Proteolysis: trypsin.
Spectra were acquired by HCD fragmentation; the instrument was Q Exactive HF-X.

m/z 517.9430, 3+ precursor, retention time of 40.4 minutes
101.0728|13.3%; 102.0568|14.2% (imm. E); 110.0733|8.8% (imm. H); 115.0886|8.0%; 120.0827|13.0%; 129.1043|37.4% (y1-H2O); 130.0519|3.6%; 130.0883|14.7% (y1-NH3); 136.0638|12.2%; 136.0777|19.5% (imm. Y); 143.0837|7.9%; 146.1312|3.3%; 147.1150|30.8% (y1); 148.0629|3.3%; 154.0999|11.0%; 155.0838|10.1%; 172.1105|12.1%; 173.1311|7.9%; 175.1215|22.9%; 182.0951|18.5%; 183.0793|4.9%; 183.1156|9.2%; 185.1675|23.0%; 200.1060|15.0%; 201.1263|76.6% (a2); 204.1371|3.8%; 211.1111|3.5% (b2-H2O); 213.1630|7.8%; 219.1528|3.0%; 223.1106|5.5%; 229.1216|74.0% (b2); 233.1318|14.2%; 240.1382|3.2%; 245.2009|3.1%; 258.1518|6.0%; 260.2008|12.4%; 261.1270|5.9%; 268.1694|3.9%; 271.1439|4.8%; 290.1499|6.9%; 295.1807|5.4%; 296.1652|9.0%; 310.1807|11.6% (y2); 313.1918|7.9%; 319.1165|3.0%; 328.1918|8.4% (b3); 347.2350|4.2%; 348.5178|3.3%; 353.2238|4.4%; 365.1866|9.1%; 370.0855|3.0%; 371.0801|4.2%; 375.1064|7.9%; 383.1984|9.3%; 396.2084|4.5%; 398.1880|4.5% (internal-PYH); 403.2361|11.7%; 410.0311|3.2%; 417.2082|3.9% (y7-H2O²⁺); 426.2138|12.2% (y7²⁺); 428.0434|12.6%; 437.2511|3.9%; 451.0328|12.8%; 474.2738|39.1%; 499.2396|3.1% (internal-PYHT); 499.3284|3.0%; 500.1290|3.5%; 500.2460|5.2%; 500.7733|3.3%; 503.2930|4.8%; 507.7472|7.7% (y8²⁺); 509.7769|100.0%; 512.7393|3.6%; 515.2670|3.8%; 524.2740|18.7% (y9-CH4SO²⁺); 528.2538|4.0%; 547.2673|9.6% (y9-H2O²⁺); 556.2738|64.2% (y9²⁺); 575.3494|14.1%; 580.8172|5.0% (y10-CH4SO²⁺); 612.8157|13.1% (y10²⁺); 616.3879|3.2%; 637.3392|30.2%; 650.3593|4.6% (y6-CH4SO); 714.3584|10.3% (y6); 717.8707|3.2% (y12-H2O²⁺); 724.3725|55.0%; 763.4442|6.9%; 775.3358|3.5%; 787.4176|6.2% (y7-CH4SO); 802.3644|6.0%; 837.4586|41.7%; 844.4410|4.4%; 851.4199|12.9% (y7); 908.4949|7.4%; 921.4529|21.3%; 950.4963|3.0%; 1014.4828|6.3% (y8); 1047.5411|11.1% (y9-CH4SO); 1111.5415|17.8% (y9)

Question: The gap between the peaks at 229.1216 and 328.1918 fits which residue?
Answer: The distance between the peaks is 99.0702, which fits the residue mass of valine (V), 99.0684.

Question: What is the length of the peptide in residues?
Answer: Number of residues: 13.

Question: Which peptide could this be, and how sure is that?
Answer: VEVLPYHTM(ox)GVYK 0.99

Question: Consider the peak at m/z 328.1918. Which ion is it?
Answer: For m/z 328.1918, the assignment is b3: the first 3 residues (VEV), charge 1+.

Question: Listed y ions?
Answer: y1, y2, y6, y7, y8, y9 and y10.